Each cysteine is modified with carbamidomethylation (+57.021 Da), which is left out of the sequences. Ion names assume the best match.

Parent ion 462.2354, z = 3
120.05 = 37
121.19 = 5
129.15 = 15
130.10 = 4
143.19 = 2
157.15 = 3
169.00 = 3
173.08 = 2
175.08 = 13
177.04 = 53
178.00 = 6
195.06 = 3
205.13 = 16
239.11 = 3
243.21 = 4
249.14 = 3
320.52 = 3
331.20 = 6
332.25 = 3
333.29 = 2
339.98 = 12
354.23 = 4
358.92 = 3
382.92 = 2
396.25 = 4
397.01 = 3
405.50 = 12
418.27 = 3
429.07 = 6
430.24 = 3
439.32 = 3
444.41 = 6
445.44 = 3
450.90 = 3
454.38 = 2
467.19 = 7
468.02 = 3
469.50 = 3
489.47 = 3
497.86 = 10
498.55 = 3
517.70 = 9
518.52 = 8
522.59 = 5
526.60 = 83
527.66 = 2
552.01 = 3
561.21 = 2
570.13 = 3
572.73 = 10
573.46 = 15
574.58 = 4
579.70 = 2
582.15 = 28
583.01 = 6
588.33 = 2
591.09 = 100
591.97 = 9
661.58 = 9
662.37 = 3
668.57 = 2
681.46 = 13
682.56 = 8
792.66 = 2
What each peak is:
* 175.08 = y1 +R
* 331.20 = y2 +R
* 339.98 = y5^2 +PLH
* 405.50 = y6^2 +M
* 497.86 = y8^2 +GQ
* 526.60 = y9^2 +G
* 591.09 = y10^2 +E
* 205.13 = b2 +GF
* 177.04 = a2
* 120.05 = Imm-F
Potential peptides:
- GFEGGQMPLHRR: 99%
Elemental formula: C59H93N21O16S | Monoisotopic mass: 1383.6830 Da | Precursor error: +1.0 ppm | Matched intensity: 56% | Bonds covered: 7 of 11 | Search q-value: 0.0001

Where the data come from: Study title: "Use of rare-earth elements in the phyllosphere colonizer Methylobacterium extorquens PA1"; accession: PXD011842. Sample from Methylorubrum extorquens PA1. Sample details: strain: PA1; material: bacterial cells. Proteins were digested with trypsin. How were the spectra acquired? On Orbitrap Fusion, using HCD. The fragment scans are low resolution (about ±0.5 m/z).